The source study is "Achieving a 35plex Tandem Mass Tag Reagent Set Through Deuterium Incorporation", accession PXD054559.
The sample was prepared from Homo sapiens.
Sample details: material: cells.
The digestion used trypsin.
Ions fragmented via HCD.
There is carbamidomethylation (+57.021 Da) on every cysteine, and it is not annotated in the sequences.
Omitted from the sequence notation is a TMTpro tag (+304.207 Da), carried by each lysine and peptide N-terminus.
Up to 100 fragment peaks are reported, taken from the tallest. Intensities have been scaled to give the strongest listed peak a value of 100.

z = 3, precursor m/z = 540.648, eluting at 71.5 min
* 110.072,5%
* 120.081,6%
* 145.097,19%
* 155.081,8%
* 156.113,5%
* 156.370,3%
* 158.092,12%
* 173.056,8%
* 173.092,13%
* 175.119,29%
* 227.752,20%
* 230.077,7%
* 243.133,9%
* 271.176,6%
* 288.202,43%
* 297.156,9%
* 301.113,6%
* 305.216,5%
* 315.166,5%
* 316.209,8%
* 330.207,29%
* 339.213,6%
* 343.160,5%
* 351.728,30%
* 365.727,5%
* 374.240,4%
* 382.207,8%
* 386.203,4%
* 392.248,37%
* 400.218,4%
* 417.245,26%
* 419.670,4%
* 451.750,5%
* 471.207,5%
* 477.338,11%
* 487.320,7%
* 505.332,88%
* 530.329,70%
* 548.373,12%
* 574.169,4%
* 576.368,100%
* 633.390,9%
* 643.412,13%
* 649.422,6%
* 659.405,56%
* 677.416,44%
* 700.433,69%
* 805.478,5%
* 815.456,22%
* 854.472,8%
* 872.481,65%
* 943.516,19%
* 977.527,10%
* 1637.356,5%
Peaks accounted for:
int. AT-CO 145.097
int. AT-H2O 155.081
y1-NH3 158.092
int. GD 173.056
int. AT 173.092
y1 175.119
int. GDG 230.077
int. IE 243.133
y2-NH3 271.176
y2 288.202
int. AGDG 301.113
cleaved tag 305.216
int. GDGL 343.160
b1 392.248
y3-NH3 400.218
y3 417.245
a2 477.338
b2-H2O 487.320
b2 505.332
y4 530.329
a3 548.373
b3 576.368
y5 643.412
a4 649.422
b4-H2O 659.405
b4 677.416
y6 700.433
b6 805.478
y7 815.456
y8-H2O 854.472
y8 872.481
y9 943.516
b8 977.527
Match: SLATAGDGLIELR (very high)
Monoisotopic mass: 1618.9215 Da
Explained intensity: 83%
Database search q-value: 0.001
Organism: Homo sapiens
Order taken from the database: none